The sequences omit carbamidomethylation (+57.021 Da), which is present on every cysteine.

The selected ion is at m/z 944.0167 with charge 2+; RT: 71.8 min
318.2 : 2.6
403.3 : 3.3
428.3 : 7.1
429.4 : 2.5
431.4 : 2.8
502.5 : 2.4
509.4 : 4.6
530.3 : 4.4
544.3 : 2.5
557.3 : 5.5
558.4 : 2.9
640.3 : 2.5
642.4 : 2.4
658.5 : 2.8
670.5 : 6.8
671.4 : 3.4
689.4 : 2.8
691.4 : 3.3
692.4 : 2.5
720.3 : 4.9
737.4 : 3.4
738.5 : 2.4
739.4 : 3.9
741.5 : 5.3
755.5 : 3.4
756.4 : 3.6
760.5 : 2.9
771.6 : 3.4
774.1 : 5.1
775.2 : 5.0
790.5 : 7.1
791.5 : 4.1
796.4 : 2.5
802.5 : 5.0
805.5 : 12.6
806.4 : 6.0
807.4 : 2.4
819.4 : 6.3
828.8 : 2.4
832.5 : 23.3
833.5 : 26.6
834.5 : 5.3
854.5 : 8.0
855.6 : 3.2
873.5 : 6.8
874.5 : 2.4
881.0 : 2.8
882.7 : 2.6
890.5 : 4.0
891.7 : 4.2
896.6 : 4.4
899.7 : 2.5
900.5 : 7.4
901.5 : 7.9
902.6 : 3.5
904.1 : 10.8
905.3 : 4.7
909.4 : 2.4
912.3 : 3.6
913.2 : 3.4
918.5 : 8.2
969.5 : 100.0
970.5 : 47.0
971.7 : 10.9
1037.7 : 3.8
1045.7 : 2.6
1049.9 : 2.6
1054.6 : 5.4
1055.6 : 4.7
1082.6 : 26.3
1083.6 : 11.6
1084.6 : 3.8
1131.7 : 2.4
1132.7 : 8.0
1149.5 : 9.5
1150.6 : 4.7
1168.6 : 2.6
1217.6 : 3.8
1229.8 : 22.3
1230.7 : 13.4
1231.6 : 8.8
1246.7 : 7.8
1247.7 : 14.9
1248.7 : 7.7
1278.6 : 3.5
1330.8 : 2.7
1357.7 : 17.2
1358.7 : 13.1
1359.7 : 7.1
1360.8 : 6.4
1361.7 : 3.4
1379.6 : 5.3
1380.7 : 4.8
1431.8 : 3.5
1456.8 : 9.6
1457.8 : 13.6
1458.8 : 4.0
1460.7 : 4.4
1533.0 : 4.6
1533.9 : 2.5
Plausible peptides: {"VM[Oxidation]AIVQFLPMALEGPVR": 0.99}
Mods: oxidation on M2
Formula: C86H143N21O22S2
Calculated monoisotopic mass: 1886.0158 Da
Error: +1.6 ppm
Matched intensity: 50%
Bonds covered: 10 of 16
Protein match: Gim5A protein (TCDM_00118, V5BTC6)
Residues: 18-34
Species: Trypanosoma cruzi
Observed mass: 1886.019 Da
Residues the ladder does not order: V1-A3, P9-M10, G14-R17
Annotation: 428.3 -> y4, 557.3 -> y5, 741.5 -> y7, 969.5 -> y9, 1082.6 -> y10, 1229.8 -> y11, 1357.7 -> y12, 1456.8 -> y13, 318.2 -> b3, 431.4 -> b4, 530.3 -> b5, 658.5 -> b6, 805.5 -> b7, 918.5 -> b8, 1217.6 -> b11, 1330.8 -> b12, 854.5 -> y8-H2O, 640.3 -> b6-H2O, 900.5 -> b8-H2O, 901.5 -> b8-NH3, 403.3 -> a4, 890.5 -> a8, 1431.8 -> a13, 429.4 -> y4+i, 806.4 -> b7+i, 855.6 -> y8-H2O+i, 902.6 -> b8-NH3+i, 970.5 -> y9+i, 1083.6 -> y10+i, 1230.7 -> y11+i, 1358.7 -> y12+i

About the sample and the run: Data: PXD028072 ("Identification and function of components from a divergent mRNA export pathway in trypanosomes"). Sample from Trypanosoma cruzi Dm28c. Conditions of this sample: strain: Dm28c; treatment: pull-down bait TcSub2. The enzyme used for digestion was trypsin. Spectra from LTQ Orbitrap XL ETD. The fragment scans are low resolution (about ±0.5 m/z).